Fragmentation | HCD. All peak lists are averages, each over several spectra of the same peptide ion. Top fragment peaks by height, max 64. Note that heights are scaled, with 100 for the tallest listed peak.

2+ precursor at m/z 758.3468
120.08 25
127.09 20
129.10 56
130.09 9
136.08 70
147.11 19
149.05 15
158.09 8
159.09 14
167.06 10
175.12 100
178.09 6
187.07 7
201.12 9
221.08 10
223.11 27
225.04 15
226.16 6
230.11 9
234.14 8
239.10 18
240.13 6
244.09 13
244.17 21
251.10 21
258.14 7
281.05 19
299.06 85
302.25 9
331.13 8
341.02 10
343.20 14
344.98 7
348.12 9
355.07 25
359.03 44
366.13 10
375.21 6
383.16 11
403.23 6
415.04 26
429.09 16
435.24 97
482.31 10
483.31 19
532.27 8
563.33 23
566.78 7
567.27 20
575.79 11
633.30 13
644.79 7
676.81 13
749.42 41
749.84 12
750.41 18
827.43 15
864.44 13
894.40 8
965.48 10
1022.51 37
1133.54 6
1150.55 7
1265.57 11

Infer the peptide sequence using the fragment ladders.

Precursor (2+) at m/z 758.3468: neutral mass 1514.679 Da.

y ions, from the C-terminus, starting at water plus a proton (19.018):
y1 175.12: +156.10 = R
y3 435.24: +260.12 = perhaps L/I + M(+15.99), or P + Y (order unknown)
y4 563.33: +128.09 = K
y5 749.42: +186.09 = W
y6 864.44: +115.02 = D
y7 965.48: +101.04 = T
y8 1022.51: +57.03 = G
y9 1150.55: +128.04 = Q
Remaining mass between the last y ion and MH+: 365.14 = a gap, left open

Reading from the N-terminal end, the b series starts at a proton (1.007):
b2 251.10: +250.09 = perhaps C + F, or S + Y (order unknown)
b3 366.13: +115.03 = D

These steps get as far as <gap 250.09>DQGTDWK<gap 260.12>R, leaving the gaps open.

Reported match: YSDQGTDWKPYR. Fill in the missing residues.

The gap of 250.09 is YS, calculated 250.095.
The gap of 260.12 is PY, calculated 260.116.
The peptide's calculated mass is 1514.679 Da.

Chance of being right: 0.99
Marked peaks: y1+ (175.12) | y3+ (435.24) | imm. Y (136.08) | y5+ (749.42) | y8+ (1022.51) | a2+ (223.11) | y4+ (563.33) | b2+ (251.10) | y9-NH3++ (567.27) | y5+ M+1 (750.41) | imm. W (159.09) | y10++ (633.30) | y11++ (676.81) | y6+ (864.44) | int DQ (244.09) | parent-NH3++ (749.84) | y9++ (575.79) | y7+ (965.48) | b3+ (366.13) | b3-H2O+ (348.12) | y1-NH3+ (158.09) | int SDQ (331.13) | y9-H2O++ (566.78) | y9+ (1150.55) | y9-NH3+ (1133.54) | int KP (226.16)